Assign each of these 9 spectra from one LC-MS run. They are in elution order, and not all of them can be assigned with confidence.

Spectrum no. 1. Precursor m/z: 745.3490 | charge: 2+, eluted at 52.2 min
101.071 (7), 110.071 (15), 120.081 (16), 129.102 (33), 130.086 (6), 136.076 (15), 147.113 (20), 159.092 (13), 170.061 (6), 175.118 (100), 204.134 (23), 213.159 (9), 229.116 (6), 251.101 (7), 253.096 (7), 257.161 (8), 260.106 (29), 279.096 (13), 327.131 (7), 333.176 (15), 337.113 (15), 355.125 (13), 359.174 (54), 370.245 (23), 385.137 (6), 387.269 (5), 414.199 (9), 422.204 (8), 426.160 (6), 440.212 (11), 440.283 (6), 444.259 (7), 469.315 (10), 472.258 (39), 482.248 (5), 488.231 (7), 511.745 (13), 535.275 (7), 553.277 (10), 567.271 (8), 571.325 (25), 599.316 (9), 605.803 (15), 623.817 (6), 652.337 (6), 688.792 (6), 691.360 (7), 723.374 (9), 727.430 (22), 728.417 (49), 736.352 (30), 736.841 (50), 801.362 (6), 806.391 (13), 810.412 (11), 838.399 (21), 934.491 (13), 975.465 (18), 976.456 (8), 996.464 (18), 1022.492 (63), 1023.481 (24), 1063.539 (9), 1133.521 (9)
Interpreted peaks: 147.113 y_1 +K, 204.134 y_2 +G, 333.176 y_3 +E, 535.275 y_5 +TT, 691.360 y_7 +GV, 806.391 y_8 +D, 934.491 y_9 +K, 1063.539 y_10 +E, 605.803 y_11++ +F, 279.096 b_2 +YD, 426.160 b_3 +F, 129.102 y_1-H2O, 130.086 y_1-NH3, 251.101 a_2, 120.081 immonium F, 136.076 immonium Y
Putative peptide: YDFEKDGVTTEGK as its M+1 isotope, secure
Calculated mass: 1487.6780 Da | Explained intensity: 20% | Stretches of unproven order: Y1-D2, G7-V8

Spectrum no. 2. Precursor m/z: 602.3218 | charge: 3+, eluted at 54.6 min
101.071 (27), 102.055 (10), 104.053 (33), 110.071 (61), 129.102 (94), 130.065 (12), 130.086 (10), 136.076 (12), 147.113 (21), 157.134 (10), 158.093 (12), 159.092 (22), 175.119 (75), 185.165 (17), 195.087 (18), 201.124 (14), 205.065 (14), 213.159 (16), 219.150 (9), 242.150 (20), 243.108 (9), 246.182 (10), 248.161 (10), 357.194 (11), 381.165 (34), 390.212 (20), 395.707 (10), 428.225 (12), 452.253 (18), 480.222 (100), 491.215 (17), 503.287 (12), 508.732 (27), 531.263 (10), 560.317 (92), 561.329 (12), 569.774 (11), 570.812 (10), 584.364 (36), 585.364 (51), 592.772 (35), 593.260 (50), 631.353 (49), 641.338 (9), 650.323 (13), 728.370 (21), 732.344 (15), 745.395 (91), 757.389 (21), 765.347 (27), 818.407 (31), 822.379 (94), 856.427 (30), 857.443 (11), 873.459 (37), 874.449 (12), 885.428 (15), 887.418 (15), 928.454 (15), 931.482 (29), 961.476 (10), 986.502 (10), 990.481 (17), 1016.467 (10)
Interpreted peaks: 175.119 y_1 +R, 390.212 y_3 +NT, 503.287 y_4 +I, 560.317 y_5 +G, 631.353 y_6 +A, 745.395 y_7 +N, 873.459 y_8 +Q, 818.407 b_7, 931.482 b_8 +L, 158.093 y_1-NH3, 728.370 y_7-NH3, 856.427 y_8-NH3, 428.225 y_8-H2O++, 242.150 int AGI, 243.108 int NAG, 101.071 immonium Q, 104.053 immonium M
Putative peptide: MKDKDSLLQNAGINTR as its M+1 isotope, secure
Calculated mass: 1802.9309 Da | Explained intensity: 36% | Stretches of unproven order: M1-L7, N14-T15

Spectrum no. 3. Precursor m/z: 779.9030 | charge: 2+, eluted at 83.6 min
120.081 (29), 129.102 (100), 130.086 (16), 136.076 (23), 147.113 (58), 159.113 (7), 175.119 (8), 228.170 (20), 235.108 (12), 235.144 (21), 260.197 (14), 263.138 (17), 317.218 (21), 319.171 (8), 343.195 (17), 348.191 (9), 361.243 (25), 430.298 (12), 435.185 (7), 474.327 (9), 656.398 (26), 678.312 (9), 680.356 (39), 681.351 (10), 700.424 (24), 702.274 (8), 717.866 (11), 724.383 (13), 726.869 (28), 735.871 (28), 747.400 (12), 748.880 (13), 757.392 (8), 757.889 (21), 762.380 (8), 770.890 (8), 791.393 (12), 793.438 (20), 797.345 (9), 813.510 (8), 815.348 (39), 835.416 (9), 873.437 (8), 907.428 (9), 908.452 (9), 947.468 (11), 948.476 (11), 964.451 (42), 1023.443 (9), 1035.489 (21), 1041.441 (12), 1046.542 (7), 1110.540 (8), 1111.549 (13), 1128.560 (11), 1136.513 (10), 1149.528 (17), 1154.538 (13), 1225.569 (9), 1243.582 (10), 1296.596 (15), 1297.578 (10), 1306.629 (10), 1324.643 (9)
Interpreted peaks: 147.113 y_1 +K, 260.197 y_2 +L, 361.243 y_3 +T, 474.327 y_4 +I, 700.424 y_6 +PE, 813.510 y_7 +L, 228.170 b_2 +VK, 343.195 b_3 +D, 129.102 y_1-H2O, 130.086 y_1-NH3, 770.890 p-H2O++, 136.076 immonium Y
Putative peptide: VKDYTDLPEITLK, carrying an aluminium ion in place of three protons (+23.958 Da) at an undetermined site, probable

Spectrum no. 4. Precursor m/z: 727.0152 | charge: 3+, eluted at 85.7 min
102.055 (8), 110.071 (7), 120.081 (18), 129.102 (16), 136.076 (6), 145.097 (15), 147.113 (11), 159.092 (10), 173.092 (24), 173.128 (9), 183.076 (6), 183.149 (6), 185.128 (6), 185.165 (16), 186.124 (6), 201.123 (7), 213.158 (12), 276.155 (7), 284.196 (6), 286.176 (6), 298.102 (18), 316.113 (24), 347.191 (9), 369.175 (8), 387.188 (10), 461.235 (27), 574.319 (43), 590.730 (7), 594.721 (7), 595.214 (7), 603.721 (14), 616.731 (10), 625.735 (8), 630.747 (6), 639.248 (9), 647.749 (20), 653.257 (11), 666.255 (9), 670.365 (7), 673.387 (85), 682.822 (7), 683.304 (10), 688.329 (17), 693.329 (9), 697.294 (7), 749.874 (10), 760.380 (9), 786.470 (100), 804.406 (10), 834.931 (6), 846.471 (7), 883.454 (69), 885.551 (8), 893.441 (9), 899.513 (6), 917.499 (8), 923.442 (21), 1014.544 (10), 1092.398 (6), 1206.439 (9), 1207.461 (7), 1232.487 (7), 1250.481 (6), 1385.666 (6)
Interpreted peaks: 147.113 y_1 +K, 276.155 y_2 +E, 347.191 y_3 +A, 461.235 y_4 +N, 574.319 y_5 +I, 673.387 y_6 +V, 786.470 y_7 +I, 173.092 b_2 +AT, 590.730 b_11++, 647.749 b_12++ +N, 129.102 y_1-H2O, 145.097 a_2, 185.165 int VI-CO, 213.158 int VI, 102.055 immonium E, 110.071 immonium H, 120.081 immonium F
Putative peptide: ATFTPHVDDGDNVIVINAEK plus an aluminium ion in place of three protons (+23.958 Da), site not determined, probable

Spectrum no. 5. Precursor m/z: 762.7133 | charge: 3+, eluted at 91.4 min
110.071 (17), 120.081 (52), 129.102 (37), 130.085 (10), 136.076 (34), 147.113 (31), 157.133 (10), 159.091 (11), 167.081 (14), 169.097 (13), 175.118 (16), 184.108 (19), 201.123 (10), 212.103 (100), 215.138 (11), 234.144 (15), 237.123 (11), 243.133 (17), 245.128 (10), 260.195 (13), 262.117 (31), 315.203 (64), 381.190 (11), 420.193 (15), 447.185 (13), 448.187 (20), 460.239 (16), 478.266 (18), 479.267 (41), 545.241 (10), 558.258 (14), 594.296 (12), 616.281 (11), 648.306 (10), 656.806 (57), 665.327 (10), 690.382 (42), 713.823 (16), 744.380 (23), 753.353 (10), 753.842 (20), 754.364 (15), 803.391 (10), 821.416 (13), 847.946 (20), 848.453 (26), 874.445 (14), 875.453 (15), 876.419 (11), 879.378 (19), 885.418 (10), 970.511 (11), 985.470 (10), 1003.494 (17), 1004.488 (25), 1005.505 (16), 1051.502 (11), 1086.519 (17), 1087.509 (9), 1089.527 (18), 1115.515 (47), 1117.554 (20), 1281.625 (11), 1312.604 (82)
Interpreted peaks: 147.113 y_1 +K, 690.382 y_6, 821.416 y_7 +M, 594.296 y_10++ +TQH, 847.946 y_15++, 245.128 b_2 +FP, 129.102 y_1-H2O, 130.085 y_1-NH3, 478.266 y_4-H2O, 110.071 immonium H, 120.081 immonium F, 848.453 y_15++ isotope
Putative peptide: FPANC[+57.0215]PPTVITQHMPPTFTK as its M+2 isotope, uncertain; or FPAN[+0.9840]C[+57.0215]PPTVITQHMPPTFTK as its M+1 isotope, outside chance
A deamidated peptide is hard to tell from a heavier isotope of the unmodified one.

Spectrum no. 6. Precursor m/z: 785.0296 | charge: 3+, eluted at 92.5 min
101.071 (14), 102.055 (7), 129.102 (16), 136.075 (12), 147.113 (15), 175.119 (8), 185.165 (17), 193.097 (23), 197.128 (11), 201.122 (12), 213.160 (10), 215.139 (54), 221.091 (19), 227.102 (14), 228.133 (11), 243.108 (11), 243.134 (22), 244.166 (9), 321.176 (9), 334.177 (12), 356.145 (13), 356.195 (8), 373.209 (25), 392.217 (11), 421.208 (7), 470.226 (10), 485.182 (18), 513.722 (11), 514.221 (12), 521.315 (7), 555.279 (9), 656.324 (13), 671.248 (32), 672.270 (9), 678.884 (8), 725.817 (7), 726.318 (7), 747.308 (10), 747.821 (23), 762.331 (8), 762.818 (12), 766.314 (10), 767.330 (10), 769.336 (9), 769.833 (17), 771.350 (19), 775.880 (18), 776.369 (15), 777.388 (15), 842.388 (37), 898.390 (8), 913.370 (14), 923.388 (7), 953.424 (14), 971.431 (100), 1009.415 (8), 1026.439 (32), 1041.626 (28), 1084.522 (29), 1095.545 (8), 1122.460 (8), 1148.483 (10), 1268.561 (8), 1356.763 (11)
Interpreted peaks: 147.113 y_1 +K, 321.176 y_3 +SS, 392.217 y_4 +A, 555.279 y_5 +Y, 656.324 y_6 +T, 771.350 y_7 +D, 842.388 y_8 +A, 971.431 y_9 +E, 1084.522 y_10 +I, 243.134 b_2 +EI, 913.370 b_8, 1268.561 b_11 +INQ, 129.102 y_1-H2O, 953.424 y_9-H2O, 776.369 y_14-NH3++, 102.055 a_1, 215.139 a_2, 227.102 int PE, 228.133 int IN, 243.108 int NQ, 356.145 int PEE, 356.195 int INQ, 671.248 int PEEEGE, 101.071 immonium Q, 136.075 immonium Y
Putative peptide: EIPEEEGEINQIEADTYASSK as its M+1 isotope, secure
Calculated mass: 2351.0652 Da | Explained intensity: 51% | Stretches of unproven order: E1-I2, P3-E8, I9-Q11

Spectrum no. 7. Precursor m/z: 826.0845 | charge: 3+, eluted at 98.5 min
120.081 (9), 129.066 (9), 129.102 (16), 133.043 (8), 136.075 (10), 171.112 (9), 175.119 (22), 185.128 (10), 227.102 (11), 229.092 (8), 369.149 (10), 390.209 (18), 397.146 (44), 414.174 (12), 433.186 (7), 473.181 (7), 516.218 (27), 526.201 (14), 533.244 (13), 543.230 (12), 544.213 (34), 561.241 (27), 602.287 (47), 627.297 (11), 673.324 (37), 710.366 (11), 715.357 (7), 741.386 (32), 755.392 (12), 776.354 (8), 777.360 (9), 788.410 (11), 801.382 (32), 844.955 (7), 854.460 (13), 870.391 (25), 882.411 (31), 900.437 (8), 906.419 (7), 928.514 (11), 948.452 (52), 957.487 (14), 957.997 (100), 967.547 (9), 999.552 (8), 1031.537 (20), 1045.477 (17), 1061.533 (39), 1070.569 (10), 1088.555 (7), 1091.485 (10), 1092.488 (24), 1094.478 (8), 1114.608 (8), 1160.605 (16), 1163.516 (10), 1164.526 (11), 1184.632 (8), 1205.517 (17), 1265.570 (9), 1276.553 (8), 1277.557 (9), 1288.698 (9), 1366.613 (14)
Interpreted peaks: 175.119 y_1 +R, 390.209 y_3 +TN, 602.287 y_5 +PD, 673.324 y_6 +A, 801.382 y_7 +Q, 948.452 y_8 +F, 1061.533 y_9 +I, 1160.605 y_10 +V, 1288.698 y_11 +K, 788.410 y_14++ +TAD, 844.955 y_15++ +I, 957.997 y_17++ +PE, 1031.537 y_18++ +F, 1088.555 y_19++ +N, 129.066 b_2 +AG, 414.174 b_6, 561.241 b_7 +F, 397.146 b_6-NH3, 543.230 b_7-H2O, 544.213 b_7-NH3, 882.411 b_10-H2O, 755.392 b_16-H2O++, 533.244 a_7, 227.102 int PE, 229.092 int GGN, 627.297 int PEITAD, 120.081 immonium F
Putative peptide: AGGGGNFPEITADKVIFQAPDTNR as its M+1 isotope, secure
Calculated mass: 2474.2190 Da | Explained intensity: 60% | Stretches of unproven order: A1-G2, P8-E9, T11-D13, P20-D21, T22-N23

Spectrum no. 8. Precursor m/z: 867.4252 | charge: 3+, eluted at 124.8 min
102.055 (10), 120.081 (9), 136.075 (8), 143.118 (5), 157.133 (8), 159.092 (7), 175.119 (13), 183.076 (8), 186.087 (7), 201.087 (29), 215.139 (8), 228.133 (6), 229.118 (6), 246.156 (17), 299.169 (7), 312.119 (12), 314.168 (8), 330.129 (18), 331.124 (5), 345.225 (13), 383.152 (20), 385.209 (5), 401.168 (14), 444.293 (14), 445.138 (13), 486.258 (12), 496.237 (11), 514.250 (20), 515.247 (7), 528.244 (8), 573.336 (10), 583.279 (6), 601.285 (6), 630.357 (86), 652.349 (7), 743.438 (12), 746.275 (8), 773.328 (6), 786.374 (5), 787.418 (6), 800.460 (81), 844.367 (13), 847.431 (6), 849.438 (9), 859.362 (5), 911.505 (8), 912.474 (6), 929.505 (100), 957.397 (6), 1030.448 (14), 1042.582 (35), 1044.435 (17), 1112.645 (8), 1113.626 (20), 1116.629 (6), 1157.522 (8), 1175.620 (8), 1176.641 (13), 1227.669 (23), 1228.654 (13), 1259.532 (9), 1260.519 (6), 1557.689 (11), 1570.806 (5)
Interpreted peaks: 175.119 y_1 +R, 246.156 y_2 +A, 345.225 y_3 +V, 444.293 y_4 +V, 573.336 y_5 +E, 630.357 y_6 +G, 743.438 y_7 +I, 800.460 y_8 +G, 929.505 y_9 +E, 1042.582 y_10 +I, 1113.626 y_11 +A, 1227.669 y_12 +N, 201.087 b_2 +EA, 330.129 b_3 +E, 401.168 b_4 +A, 514.250 b_5 +L, 601.285 b_6 +S, 773.328 b_8 +GD, 844.367 b_9 +A, 1030.448 b_10 +W, 1557.689 b_15, 912.474 y_9-NH3, 183.076 b_2-H2O, 312.119 b_3-H2O, 383.152 b_4-H2O, 496.237 b_5-H2O, 102.055 a_1, 486.258 a_5, 186.087 int NA, 228.133 int LN, 229.118 int DL, 299.169 int LNA, 314.168 int EAL, 331.124 int SGDA, 385.209 int AEAL, 159.092 immonium W
Putative peptide: EAEALSGDAWNDLNAIEGIGEVVAR as its M+1 isotope, favoured; or EAEALSGDAWNDLN[+0.9840]AIEGIGEVVAR, outside chance; or EAEALSGDAWN[+0.9840]DLNAIEGIGEVVAR, outside chance
A deamidated peptide is hard to tell from a heavier isotope of the unmodified one.

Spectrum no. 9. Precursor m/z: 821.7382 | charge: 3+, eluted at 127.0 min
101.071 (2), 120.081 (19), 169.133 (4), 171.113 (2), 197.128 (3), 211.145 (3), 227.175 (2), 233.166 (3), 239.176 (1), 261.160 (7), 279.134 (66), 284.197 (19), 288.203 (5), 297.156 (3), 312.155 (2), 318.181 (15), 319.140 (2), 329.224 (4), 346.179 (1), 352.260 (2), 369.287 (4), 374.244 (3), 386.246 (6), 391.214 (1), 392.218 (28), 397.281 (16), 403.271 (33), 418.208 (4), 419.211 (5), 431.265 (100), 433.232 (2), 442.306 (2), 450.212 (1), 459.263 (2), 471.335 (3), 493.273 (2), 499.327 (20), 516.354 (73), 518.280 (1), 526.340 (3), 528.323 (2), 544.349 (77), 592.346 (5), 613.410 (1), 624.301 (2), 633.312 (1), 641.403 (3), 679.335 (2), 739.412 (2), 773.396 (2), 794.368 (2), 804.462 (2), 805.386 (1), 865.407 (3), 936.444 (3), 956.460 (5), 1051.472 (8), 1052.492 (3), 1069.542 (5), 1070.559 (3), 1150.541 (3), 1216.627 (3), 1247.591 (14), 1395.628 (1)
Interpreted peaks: 288.203 y_2 +LR, 679.335 y_5 +FED, 794.368 y_6 +D, 865.407 y_7 +A, 936.444 y_8 +A, 1051.472 y_9 +D, 1150.541 y_10 +V, 1247.591 y_11 +P, 624.301 y_11++, 297.156 b_3 +PAQ, 493.273 b_5 +PV, 592.346 b_6 +V, 739.412 b_7 +F, 956.460 b_9 +C[+57.0215]G, 1069.542 b_10 +L, 1216.627 b_11 +F, 101.071 immonium Q, 120.081 immonium F
Putative peptide: PAQPVVFC[+57.0215]GLFPVDAADFEDLR, probable
Calculated mass: 2462.1940 Da | Precursor mass error: -0.5 ppm | Explained intensity: 14% | Stretches of unproven order: P1-Q3, P4-V5, C8-G9, F18-D20, L21-R22

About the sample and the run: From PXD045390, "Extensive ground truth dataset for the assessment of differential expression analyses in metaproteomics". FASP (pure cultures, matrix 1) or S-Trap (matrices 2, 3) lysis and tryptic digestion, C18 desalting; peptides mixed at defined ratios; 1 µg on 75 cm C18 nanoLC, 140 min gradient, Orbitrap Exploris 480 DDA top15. The digesting enzyme was trypsin. Fragmentation by HCD; spectra measured on Orbitrap Exploris 480.